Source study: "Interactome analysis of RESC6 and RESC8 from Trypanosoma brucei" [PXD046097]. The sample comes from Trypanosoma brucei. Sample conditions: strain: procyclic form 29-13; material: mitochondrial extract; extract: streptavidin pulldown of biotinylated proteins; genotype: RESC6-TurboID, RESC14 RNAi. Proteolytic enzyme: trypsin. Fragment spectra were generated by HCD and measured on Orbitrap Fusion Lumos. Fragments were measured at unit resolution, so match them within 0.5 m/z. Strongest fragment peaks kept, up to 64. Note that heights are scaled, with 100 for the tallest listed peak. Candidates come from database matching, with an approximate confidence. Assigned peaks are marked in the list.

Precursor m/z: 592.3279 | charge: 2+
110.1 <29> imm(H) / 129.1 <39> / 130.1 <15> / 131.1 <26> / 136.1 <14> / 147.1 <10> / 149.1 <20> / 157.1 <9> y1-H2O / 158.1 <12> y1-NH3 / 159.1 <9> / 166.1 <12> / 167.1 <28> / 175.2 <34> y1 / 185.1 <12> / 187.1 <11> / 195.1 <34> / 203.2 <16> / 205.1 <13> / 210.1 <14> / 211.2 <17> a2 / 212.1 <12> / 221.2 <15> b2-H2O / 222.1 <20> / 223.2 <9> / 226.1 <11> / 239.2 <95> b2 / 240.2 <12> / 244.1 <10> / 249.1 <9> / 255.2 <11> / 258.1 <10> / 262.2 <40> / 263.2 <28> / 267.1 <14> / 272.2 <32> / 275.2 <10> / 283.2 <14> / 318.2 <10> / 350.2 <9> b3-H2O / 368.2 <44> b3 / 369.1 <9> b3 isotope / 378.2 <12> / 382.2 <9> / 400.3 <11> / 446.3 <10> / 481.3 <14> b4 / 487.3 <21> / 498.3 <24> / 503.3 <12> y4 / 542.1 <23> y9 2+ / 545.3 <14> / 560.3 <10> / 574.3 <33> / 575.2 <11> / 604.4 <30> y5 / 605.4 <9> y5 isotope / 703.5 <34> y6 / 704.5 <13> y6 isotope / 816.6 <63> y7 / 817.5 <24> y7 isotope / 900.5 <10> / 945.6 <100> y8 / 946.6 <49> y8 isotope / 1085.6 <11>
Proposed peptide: THELVTSQLR
Estimated probability: 99%
PTMs: none; Chemical formula: C50H86N16O17; Monoisotopic mass: 1182.6357 Da; Precursor error: +4.7 ppm; From protein: Electron transfer flavoprotein-ubiquinone oxidoreductase (Tb08.29O4.390, Q57VN1); Neutral mass: 1182.641 Da; Order not fixed by the main ion series: S7-L9